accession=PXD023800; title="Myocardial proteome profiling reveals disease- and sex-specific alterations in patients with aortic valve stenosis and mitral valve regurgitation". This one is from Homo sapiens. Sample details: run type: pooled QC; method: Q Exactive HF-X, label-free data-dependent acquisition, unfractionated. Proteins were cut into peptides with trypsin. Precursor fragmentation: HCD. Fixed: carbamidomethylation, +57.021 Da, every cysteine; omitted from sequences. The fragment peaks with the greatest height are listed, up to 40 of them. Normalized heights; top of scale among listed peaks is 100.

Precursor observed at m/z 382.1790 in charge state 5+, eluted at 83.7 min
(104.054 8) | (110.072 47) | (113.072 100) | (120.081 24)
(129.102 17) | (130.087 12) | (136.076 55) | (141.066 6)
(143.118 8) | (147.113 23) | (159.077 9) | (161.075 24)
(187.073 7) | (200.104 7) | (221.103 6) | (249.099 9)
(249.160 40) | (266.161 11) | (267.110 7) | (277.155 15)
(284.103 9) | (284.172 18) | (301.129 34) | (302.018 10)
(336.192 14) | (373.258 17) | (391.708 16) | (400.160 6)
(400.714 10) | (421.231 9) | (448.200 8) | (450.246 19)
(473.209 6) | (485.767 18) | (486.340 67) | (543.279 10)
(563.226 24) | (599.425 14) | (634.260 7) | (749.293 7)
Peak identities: 147.11: y1 +K, 284.17: y2 +H, 421.23: y3 +H, 336.19: y5++ +HL, 400.71: y6++ +E, 450.25: y7++ +V, 485.77: y8++ +A, 543.28: y9++ +D, 129.10: y1-H2O, 130.09: y1-NH3, 266.16: y2-H2O, 391.71: y6-H2O++, 161.08: a2, 159.08: int DA-CO, 187.07: int DA, 249.10: int EH-H2O, 267.11: int EH, 301.13: int YH, 400.16: int HFD, 448.20: int YHF, 563.23: int YHFD, 104.05: imm(M), 110.07: imm(H), 120.08: imm(F), 136.08: imm(Y)
Matches: {"GMYHFDADAVEHLHHK": 0.99}
Elemental formula: C85H119N25O24S
Calculated mass: 1905.8581 Da
Error: +0.3 ppm
Matched intensity: 58%
Cleavages seen: 8 of 15
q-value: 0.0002
Protein: Nebulette (NEBL, O76041)
Location: 313-328
Order taken from the database: G1-A7, H12-L13